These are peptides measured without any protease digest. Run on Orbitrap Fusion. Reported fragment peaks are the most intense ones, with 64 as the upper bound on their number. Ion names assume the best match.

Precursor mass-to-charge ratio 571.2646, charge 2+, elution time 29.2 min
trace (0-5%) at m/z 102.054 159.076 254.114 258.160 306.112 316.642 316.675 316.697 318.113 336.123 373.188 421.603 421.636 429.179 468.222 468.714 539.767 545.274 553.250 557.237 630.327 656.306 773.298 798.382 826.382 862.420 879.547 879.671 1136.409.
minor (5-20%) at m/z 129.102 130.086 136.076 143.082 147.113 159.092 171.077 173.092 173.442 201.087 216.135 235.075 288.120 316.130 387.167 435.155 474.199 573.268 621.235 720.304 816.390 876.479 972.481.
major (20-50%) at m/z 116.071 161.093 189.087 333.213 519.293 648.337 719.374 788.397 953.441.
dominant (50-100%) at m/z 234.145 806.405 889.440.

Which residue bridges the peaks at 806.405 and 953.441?
Gap of 147.036 observed, consistent with residue mass 147.035 for methionine (M) with oxidation.

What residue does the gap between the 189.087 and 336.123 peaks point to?
The spacing comes out at 147.036. That corresponds to methionine (M) with oxidation, residue mass 147.035.

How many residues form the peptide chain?
The peptide has 10 residues.

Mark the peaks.
y7 at 806.405 | y8-CH4SO at 889.440 | y2 at 234.145 | y8 at 953.441 | y4 at 519.293 | y6 at 719.374 | y3 at 333.213 | b2 at 189.087 | y5 at 648.337 | a2 at 161.093 | y7-H2O at 788.397 | immonium W at 159.092 | y1 at 147.113 | y1-H2O at 129.102 | internal-SAEW at 474.199 | internal-AE at 201.087 | internal-SAE at 288.120 | internal-AEW at 387.167 | y1-NH3 at 130.086 | internal-EW at 316.130 | b2-H2O at 171.077 | internal-M[Oxidation]SAE at 435.155 | y2-H2O at 216.135 | internal-M[Oxidation]S at 235.075 | internal-AE-CO at 173.092 | b3-H2O at 318.113 | y5-H2O at 630.327 | b3 at 336.123 | internal-WVS at 373.188 | y8-H2O²⁺ at 468.222 | y8-NH3²⁺ at 468.714 | immonium E at 102.054 | internal-SA at 159.076 | internal-M[Oxidation]SA at 306.112

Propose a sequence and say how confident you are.
STM[Oxidation]SAEWVSK
Confidence: high, 99%
Competing matches: none close

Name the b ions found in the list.
b2 and b3.

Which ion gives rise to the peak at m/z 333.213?
m/z 333.213 is labelled y3, which refers to the last 3 residues (VSK), charge 1+.

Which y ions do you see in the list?
y1, y2, y3, y4, y5, y6, y7 and y8.

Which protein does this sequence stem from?
ATP-dependent DNA/RNA helicase DHX36 (DHX36, Q9H2U1), residues 584 to 593.